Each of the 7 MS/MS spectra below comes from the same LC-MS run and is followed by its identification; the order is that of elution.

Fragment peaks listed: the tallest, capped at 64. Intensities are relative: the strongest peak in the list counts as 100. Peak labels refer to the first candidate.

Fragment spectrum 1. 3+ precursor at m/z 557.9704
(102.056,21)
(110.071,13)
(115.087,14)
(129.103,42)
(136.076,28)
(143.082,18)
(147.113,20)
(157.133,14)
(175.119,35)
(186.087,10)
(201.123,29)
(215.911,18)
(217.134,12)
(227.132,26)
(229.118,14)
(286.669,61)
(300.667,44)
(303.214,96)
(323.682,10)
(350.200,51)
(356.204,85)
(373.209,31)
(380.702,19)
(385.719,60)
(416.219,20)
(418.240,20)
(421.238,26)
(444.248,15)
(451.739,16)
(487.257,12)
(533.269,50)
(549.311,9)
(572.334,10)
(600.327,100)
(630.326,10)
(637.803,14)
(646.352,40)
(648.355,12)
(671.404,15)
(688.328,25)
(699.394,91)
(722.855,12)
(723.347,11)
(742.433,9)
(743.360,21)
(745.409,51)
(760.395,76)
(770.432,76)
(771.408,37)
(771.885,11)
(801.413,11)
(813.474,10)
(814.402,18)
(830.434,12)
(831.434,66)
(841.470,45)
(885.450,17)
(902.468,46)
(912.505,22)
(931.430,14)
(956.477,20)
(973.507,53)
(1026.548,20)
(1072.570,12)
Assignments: 175.12: y1+, 303.21: y2+, 418.24: y3+, 533.27: y4+, 646.35: y5+, 323.68: y5++, 760.40: y6+, 380.70: y6++, 831.43: y7+, 416.22: y7++, 902.47: y8+, 451.74: y8++, 973.51: y9+, 487.26: y9++, 1072.57: y10+, 356.20: b3+, 227.13: b4++, 600.33: b5+, 300.67: b5++, 699.39: b6+, 350.20: b6++, 770.43: b7+, 385.72: b7++, 841.47: b8+, 421.24: b8++, 912.51: b9+, 1026.55: b10+, 814.40: y7-NH3+, 885.45: y8-NH3+, 956.48: y9-NH3+, 572.33: a5+, 671.40: a6+, 742.43: a7+, 813.47: a8+, 115.09: int(AA-CO), 143.08: int(AA), 186.09: int(AN), 201.12: int(ID-CO), 229.12: int(ID)
What it could be: {"RAQPFVAAANIDDKR": 0.99}
Formula: C72H118N24O22
Error: +2.5 ppm
Bonds covered: 12 of 14
Protein: PDZ and LIM domain protein 3 (Pdlim3, O70209)
Protein's organism: Mus musculus

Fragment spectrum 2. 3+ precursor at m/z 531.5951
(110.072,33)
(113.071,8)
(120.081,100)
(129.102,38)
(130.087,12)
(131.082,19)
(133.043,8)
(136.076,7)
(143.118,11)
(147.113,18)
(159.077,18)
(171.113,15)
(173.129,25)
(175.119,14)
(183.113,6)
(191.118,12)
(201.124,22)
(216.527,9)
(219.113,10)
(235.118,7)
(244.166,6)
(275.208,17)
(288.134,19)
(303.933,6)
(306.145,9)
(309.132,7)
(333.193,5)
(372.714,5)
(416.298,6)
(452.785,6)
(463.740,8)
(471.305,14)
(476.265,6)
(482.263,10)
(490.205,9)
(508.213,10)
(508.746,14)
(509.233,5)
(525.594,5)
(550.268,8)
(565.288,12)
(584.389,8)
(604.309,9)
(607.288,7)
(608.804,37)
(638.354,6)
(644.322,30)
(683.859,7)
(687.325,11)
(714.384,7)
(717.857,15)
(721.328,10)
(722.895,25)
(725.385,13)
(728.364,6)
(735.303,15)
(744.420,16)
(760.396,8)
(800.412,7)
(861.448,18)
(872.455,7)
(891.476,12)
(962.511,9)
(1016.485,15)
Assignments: 147.11: y1+, 275.21: y2+, 638.35: y5+, 725.39: y6+, 872.46: y7+, 728.36: y13++, 235.12: b2+, 508.21: b5+, 607.29: b6+, 721.33: b7+, 129.10: y1-H2O+, 130.09: y1-NH3+, 490.21: b5-H2O+, 525.59: precursor-H2O+++, 110.07: immonium H, 120.08: immonium F
What it could be: {"HPDASVNFSEFSKK": 0.99}
Formula: C71H105N19O23
Error: +0.3 ppm
Bonds covered: 9 of 13

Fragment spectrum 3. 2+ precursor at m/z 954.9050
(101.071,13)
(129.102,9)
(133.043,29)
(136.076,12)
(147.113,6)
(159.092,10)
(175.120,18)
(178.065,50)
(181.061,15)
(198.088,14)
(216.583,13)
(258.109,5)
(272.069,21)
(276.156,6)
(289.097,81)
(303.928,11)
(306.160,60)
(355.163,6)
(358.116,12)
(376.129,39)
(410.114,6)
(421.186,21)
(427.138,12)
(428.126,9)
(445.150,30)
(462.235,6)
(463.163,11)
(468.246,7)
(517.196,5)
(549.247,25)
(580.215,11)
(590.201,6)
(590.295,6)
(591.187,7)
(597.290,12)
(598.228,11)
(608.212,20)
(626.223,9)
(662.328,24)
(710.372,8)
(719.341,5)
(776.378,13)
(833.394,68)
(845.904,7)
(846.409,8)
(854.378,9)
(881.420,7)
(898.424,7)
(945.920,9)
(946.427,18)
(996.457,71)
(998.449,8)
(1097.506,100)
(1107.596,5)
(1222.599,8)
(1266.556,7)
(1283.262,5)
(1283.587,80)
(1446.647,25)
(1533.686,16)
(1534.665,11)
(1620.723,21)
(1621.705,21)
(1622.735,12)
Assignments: 175.12: y1+, 306.16: y2+, 421.19: y3+, 549.25: y4+, 662.33: y5+, 776.38: y6+, 833.39: y7+, 996.46: y8+, 1097.51: y9+, 1283.59: y10+, 1446.65: y11+, 1533.69: y12+, 1620.72: y13+, 289.10: b2+, 376.13: b3+, 463.16: b4+, 626.22: b5+, 1266.56: y10-NH3+, 272.07: b2-NH3+, 358.12: b3-H2O+, 445.15: b4-H2O+, 608.21: b5-H2O+, 133.04: a1+, 598.23: a5+, 101.07: immonium Q, 136.08: immonium Y, 159.09: immonium W
What it could be: {"C(cam)QSSYWTYGNIQDMR": 0.99}
Formula: C81H117N23O27S2
Error: +1.2 ppm
Bonds covered: 13 of 14
Protein: Laminin subunit alpha-2 (Lama2, Q60675)
Protein's organism: Mus musculus

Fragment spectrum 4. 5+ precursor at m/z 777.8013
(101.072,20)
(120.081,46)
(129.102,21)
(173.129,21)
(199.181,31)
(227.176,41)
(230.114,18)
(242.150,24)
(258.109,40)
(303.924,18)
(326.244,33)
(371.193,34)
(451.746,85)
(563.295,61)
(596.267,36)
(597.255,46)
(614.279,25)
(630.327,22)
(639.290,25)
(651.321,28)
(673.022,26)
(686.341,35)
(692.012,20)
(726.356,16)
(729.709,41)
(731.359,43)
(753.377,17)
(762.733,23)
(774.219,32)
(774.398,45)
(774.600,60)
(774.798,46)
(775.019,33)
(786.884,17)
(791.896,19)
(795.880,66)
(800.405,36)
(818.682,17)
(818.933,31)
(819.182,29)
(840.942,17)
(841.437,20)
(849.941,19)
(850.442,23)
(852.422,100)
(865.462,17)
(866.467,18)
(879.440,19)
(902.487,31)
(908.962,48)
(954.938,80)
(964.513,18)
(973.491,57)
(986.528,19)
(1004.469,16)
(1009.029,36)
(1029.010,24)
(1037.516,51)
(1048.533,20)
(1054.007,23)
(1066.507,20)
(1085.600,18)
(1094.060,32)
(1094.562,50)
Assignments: 563.30: y5+, 902.49: y8+, 451.75: y8++, 630.33: y12++, 731.36: y14++, 795.88: y15++, 852.42: y16++, 908.96: y17++, 973.49: y18++, 1037.52: y19++, 692.01: y19+++, 1094.06: y20++, 729.71: y20+++, 762.73: y21+++, 258.11: b2+, 371.19: b3+, 614.28: b5+, 800.41: b14++, 849.94: b15++, 1029.01: y19-NH3++, 596.27: b5-H2O+, 597.26: b5-NH3+, 791.90: b14-NH3++, 840.94: b15-H2O++, 101.07: a1+, 230.11: a2+, 774.40: precursor-NH3^5, 199.18: int(IL-CO), 227.18: int(IL), 242.15: int(LQ), 326.24: int(LVL), 120.08: immonium F, 774.60: precursor-NH3^5 isotope, 774.80: precursor-NH3^5 2nd isotope, 841.44: b15-H2O++ isotope, 850.44: b15++ isotope, 1094.56: y20++ isotope
What it could be: {"QELNEPPKQSTSFLVLQEILESDGKGDPNKPSGFR": 0.90}
Formula: C170H270N46O58
Error: +2.8 ppm
Bonds covered: 14 of 34
Protein: PDZ and LIM domain protein 1 (Pdlim1, O70400)
Protein's organism: Mus musculus

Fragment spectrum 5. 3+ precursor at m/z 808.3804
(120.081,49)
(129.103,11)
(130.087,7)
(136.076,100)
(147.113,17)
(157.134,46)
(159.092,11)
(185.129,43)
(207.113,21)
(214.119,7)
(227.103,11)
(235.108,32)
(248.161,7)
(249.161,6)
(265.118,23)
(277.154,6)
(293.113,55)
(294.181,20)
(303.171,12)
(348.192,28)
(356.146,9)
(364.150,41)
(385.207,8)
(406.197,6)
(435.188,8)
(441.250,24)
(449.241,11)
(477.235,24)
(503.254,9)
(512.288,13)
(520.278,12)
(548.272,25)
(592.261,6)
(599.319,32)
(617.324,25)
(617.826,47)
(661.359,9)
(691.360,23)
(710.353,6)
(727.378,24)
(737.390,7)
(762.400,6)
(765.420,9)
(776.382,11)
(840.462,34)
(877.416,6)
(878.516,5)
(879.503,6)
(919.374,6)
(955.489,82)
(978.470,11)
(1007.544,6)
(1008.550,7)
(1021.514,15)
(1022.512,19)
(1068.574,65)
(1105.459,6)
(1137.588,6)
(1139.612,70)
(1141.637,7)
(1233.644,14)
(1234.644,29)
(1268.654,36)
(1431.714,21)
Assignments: 762.40: y7+, 877.42: y8+, 978.47: y9+, 919.37: b7+, 1105.46: b8+, 159.09: immonium W
What it could be: {"C(cam)DMRENLWLNLTDGSILC(cam)GR": 0.90}
Formula: C100H163N31O33S3
Error: +0.1 ppm
Bonds covered: 5 of 19
Protein: Ubiquitin carboxyl-terminal hydrolase 5 (Usp5, P56399)
Protein's organism: Mus musculus
Likely co-fragmented peptide: ALYEALDLQSAFFK [z=2] - 147.11: y1+, 185.13: b2+, 294.18: y2+, 348.19: b3+, 441.25: y3+, 477.24: b4+, 512.29: y4+, 548.27: b5+, 599.32: y5+, 661.36: b6+, 727.38: y6+, 776.38: b7+, 840.46: y7+, 955.49: y8+, 1068.57: y9+, 1139.61: y10+, 1268.65: y11+, 1431.71: y12+

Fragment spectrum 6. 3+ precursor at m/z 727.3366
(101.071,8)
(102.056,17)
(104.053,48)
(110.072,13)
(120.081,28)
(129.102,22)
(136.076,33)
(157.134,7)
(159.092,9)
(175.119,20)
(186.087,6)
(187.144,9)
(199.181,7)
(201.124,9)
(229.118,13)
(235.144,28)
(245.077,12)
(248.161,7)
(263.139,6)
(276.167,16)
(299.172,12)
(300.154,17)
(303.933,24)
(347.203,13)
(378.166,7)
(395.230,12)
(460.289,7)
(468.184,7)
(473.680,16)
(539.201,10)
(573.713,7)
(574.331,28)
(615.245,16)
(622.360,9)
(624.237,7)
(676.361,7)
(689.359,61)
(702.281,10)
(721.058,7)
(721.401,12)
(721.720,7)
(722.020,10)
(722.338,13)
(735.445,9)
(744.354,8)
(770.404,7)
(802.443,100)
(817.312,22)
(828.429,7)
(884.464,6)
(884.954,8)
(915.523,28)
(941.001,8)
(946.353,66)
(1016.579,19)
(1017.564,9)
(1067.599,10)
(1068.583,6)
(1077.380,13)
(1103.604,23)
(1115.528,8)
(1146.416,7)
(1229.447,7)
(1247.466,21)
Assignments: 175.12: y1+, 276.17: y2+, 347.20: y3+, 460.29: y4+, 574.33: y5+, 689.36: y6+, 802.44: y7+, 915.52: y8+, 1016.58: y9+, 1103.60: y10+, 468.18: b5+, 615.25: b6+, 702.28: b7+, 817.31: b8+, 946.35: b9+, 473.68: b9++, 539.20: b10++, 1146.42: b11-H2O+, 573.71: b11-H2O++, 1247.47: b12-H2O+, 624.24: b12-H2O++, 201.12: int(LD-CO), 229.12: int(LD), 245.08: int(DE), 102.06: immonium E, 104.05: immonium M, 110.07: immonium H, 120.08: immonium F
What it could be: {"HADGSFSDEMSTILDNLATR": 0.99}
Formula: C90H142N26O35S
Error: +1.3 ppm
Bonds covered: 15 of 19
Protein: Pro-glucagon (Gcg, P55095)
Protein's organism: Mus musculus
Likely co-fragmented peptide: QGILLDGDKDEFLLQVFTK [z=3] - 186.09: b2+, 248.16: y2+, 299.17: b3+, 395.23: y3+, 622.36: y5+, 735.45: y6+

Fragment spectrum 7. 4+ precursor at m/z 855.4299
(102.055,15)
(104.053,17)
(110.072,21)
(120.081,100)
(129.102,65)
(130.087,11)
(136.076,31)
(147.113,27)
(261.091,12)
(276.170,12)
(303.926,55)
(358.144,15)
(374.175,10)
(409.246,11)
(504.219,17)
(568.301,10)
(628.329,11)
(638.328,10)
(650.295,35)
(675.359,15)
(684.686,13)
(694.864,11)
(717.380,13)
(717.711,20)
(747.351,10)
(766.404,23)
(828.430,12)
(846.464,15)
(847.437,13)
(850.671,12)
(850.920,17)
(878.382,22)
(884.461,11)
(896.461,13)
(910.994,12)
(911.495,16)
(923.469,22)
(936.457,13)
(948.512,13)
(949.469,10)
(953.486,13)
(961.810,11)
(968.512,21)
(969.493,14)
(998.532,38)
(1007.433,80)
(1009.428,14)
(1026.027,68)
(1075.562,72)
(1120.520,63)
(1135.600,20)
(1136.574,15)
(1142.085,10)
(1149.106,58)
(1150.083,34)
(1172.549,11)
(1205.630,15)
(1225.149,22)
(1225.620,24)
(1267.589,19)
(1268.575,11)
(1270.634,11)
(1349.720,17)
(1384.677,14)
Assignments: 147.11: y1+, 409.25: y3+, 828.43: y6+, 998.53: y8+, 1135.60: y9+, 568.30: y9++, 1349.72: y11+, 675.36: y11++, 846.46: y14++, 910.99: y15++, 968.51: y16++, 1026.03: y17++, 1075.56: y18++, 717.38: y18+++, 1149.11: y19++, 766.40: y19+++, 276.17: b2+, 650.30: b5+, 747.35: b6+, 374.18: b6++, 129.10: y1-H2O+, 130.09: y1-NH3+, 850.92: precursor-H2O++++, 102.06: immonium E, 104.05: immonium M, 110.07: immonium H, 120.08: immonium F, 136.08: immonium Y, 717.71: y18+++ isotope, 911.50: y15++ isotope
What it could be: {"KFMQDPM(ox)EVFVDDETKLTLHGLQQYYVK": 0.90}
Formula: C155H236N36O47S2
Error: +8.2 ppm
Bonds covered: 15 of 27
Protein: ATP-dependent RNA helicase DDX39A (Ddx39a, Q8VDW0)
Protein's organism: Mus musculus

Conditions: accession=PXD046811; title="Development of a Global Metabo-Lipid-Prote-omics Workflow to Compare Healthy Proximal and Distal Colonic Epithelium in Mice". Taxonomy: Mus musculus. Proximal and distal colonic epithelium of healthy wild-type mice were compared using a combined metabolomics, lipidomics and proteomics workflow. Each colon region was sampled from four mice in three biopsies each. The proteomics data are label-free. Cleaved with trypsin. Acquisition details: instrument Q Exactive HF-X, fragmentation HCD.